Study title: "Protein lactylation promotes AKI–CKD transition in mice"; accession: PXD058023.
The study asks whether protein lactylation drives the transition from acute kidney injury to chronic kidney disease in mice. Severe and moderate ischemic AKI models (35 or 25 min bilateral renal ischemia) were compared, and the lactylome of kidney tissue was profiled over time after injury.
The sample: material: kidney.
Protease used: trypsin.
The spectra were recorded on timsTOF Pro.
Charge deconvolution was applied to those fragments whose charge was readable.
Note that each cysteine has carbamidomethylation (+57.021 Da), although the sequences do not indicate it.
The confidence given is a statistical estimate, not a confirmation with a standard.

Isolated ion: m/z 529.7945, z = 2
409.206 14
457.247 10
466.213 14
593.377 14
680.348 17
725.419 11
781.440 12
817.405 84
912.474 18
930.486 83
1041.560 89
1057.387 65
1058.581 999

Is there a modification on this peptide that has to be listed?
Yes: hydroxyisobutyrylation on K4.

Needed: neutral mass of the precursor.
The m/z less the proton mass (1.00728), all multiplied by 2, is 1057.574 Da.

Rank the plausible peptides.
KLHK[hydroxyisobutyryl]MGMK
Match confidence: very likely

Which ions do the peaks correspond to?
y6(2+) = 409.206; y4 = 466.213; b4 = 593.377; y5 = 680.348; b6 = 781.440; y6 = 817.405; b7 = 912.474; y7 = 930.486; p = 1058.581

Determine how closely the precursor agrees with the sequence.
theoretical_mz=529.7961; error=-3.0 ppm.